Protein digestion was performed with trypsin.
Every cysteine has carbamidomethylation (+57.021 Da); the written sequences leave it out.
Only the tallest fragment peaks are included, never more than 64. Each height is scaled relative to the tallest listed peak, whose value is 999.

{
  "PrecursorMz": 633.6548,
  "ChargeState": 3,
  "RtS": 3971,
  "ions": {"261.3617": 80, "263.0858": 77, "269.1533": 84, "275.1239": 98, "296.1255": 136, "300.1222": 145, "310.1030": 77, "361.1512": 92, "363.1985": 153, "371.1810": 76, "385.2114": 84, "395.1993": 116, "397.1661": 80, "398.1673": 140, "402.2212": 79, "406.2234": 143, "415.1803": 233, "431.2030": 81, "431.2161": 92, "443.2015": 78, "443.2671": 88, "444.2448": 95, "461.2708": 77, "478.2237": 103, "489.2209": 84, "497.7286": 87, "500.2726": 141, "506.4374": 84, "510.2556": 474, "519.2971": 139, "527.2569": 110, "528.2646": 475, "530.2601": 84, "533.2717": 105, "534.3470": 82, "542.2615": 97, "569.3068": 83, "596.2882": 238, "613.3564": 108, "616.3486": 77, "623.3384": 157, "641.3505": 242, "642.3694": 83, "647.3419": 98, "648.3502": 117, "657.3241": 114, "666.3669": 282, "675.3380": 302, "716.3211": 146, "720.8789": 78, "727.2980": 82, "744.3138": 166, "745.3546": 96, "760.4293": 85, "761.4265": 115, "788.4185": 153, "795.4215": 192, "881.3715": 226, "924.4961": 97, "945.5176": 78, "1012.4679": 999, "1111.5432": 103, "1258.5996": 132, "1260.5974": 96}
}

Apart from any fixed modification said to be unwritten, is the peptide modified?
The answer is no.

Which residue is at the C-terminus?
Residue: leucine or isoleucine (L/I).

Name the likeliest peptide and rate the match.
  LPSETIFVGCEFLHHL (secure, 99%)

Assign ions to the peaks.
406.2234 -> y3 | 519.2971 -> y4 | 666.3669 -> y5 | 795.4215 -> y6 | 478.2237 -> y7++ | 1012.4679 -> y8 | 1111.5432 -> y9 | 1258.5996 -> y10 | 528.2646 -> b5 | 641.3505 -> b6 | 788.4185 -> b7 | 497.7286 -> y8-H2O++ | 510.2556 -> b5-H2O | 623.3384 -> b6-H2O | 500.2726 -> a5 | 613.3564 -> a6 | 415.1803 -> int(PSET) | 431.2161 -> int(SETI) | 527.2569 -> int(EFLH) | 675.3380 -> int(PSETIF)

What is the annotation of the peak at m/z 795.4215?
What appears at m/z 795.4215 is y6, namely the last 6 residues (EFLHHL), charge 1+.

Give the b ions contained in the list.
b5, b6 and b7.